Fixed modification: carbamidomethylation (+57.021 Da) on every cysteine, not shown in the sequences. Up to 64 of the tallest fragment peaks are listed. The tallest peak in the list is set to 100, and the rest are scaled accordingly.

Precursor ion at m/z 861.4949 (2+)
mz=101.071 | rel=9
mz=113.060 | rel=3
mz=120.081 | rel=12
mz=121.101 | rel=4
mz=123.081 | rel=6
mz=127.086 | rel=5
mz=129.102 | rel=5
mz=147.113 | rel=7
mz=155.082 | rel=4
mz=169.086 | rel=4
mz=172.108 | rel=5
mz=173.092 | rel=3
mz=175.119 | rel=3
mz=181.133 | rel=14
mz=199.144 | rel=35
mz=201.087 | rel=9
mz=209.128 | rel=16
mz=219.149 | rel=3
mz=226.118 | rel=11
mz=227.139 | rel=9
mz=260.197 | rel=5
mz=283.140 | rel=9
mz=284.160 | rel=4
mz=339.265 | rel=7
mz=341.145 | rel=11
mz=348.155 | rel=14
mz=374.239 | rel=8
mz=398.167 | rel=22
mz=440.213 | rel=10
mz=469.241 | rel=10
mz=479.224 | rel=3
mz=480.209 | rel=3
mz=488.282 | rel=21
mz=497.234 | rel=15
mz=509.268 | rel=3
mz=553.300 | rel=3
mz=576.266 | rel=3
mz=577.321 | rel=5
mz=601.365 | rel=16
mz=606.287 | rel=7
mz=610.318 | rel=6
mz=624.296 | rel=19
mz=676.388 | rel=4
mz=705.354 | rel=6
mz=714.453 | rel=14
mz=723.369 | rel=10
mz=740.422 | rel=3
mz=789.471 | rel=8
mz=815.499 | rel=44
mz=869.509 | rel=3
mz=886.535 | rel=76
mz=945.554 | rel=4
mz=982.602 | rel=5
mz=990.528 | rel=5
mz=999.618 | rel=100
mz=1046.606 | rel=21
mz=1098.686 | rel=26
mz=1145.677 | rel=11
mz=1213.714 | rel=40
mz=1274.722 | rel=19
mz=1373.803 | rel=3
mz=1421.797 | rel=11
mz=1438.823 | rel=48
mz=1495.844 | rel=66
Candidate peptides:
- [+42.0106]-AIGPQDVLATLLNNLK	0.75
- none of these	0.25
Ions assigned: Q immonium 101.071 | int. GP-CO 127.086 | y1-H2O 129.102 | y1 147.113 | int. GP 155.082 | int. AT 173.092 | a2 199.144 | b2-H2O 209.128 | int. PQ 226.118 | b2 227.139 | y2 260.197 | int. GPQ 283.140 | b3 284.160 | int. PQD 341.145 | y3 374.239 | int. GPQD 398.167 | int. PQDV 440.213 | y4 488.282 | b5 509.268 | int. PQDVL 553.300 | y5 601.365 | b6-H2O 606.287 | b6 624.296 | b7-H2O 705.354 | y6 714.453 | b7 723.369 | y7 815.499 | y8-NH3 869.509 | y8 886.535 | b10-H2O 990.528 | y9 999.618 | y10 1098.686 | y11 1213.714 | y13-NH3 1421.797 | y13 1438.823 | y14 1495.844

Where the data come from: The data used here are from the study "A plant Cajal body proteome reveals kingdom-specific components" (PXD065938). The sample material stems from Nicotiana benthamiana. Experimental condition: material: leaf nuclear fractions and isolated Cajal bodies; extract: fluorescence-activated sorted nuclei and particles, crosslink reversed; method: label-free, Orbitrap Exploris 480, top20 HCD; pooled peak list. Protein digestion was performed with trypsin. Fragments with a clear isotope pattern were recalculated as singly charged ions.